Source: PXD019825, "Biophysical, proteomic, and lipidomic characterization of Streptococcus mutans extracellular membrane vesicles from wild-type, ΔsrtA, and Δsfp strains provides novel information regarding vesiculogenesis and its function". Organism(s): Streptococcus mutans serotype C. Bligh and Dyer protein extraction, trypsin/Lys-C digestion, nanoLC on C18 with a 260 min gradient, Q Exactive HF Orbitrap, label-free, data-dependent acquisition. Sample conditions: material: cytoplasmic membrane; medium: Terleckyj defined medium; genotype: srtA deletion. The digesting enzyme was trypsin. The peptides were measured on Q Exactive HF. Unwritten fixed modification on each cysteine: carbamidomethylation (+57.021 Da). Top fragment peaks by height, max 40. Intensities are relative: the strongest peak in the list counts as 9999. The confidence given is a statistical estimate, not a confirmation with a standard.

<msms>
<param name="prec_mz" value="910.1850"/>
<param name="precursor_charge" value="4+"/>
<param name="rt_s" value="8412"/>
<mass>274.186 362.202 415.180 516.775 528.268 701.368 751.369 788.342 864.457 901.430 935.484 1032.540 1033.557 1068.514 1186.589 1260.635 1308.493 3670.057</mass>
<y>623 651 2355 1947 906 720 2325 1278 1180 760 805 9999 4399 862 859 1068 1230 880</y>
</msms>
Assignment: ADIDIMEIANVPMFNETEDQTDLPAIQNFNTK - 0.90
Mods: none
Elemental formula: C157H245N39O56S2
Calculated monoisotopic mass: 3636.6964 Da
Precursor error: +4.0 ppm
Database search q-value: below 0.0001
Protein: Urocanate reductase (urdA, Q8DW88)
Residues the ladder does not order: A1-D4, M6-E7, A9-T21, D22-L23, Q27-F29, N30-K32
Annotated peaks: y(3) 362.202, b(4) 415.180, y(9)^2+ 516.775, b(5) 528.268, y(6) 751.369, b(7) 788.342, y(7) 864.457, b(8) 901.430, y(8) 935.484, y(9) 1032.540, b(10)-H2O 1068.514, y(11) 1260.635